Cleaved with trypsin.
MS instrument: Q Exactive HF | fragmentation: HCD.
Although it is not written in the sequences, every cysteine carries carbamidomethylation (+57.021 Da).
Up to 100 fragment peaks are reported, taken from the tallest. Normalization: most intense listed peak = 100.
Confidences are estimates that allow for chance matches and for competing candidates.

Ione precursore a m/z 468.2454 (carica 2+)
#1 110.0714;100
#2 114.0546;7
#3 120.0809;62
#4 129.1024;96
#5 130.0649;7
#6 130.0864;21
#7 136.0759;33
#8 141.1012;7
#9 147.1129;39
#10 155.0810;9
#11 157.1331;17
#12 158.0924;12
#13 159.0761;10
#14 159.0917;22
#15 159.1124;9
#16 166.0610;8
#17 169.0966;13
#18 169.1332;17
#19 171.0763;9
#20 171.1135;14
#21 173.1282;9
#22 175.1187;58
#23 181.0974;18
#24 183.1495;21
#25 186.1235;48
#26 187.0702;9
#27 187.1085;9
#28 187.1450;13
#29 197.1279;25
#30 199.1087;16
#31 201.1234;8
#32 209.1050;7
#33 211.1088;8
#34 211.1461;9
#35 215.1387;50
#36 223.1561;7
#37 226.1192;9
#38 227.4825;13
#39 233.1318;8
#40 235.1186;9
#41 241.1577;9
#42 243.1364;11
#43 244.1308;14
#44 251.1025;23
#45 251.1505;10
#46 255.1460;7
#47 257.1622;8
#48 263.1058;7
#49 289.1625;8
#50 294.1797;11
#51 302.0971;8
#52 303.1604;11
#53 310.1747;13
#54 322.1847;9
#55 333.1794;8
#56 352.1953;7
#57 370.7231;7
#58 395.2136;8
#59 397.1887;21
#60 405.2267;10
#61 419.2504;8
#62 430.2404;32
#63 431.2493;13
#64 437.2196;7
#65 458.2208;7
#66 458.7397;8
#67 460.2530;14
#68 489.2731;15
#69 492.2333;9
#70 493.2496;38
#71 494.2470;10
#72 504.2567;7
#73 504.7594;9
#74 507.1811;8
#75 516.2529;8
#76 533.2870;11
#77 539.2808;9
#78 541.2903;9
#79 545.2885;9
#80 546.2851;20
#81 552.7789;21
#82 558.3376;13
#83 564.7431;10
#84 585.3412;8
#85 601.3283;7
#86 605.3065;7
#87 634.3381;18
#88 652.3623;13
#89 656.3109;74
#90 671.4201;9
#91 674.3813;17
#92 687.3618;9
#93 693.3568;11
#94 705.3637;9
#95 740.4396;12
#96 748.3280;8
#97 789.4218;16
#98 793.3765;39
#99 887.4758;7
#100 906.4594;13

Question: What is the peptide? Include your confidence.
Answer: EIFGGVADK
ID confidence: 0.98
Other possibilities: n/a

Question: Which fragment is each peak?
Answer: 147.1129 y1, 333.1794 y3, 489.2731 y5, 546.2851 y6, 693.3568 y7, 243.1364 b2, 129.1024 y1-H2O, 130.0864 y1-NH3, 244.1308 y2-H2O, 789.4218 y8-NH3, 395.2136 y8-NH3++, 215.1387 a2, 120.0809 imm F
Likely also present: KQQISLATQMVR (3+), giving 175.1187 y1, 257.1622 b2, 405.2267 y3, 533.2870 y4, 585.3412 b5, 634.3381 y5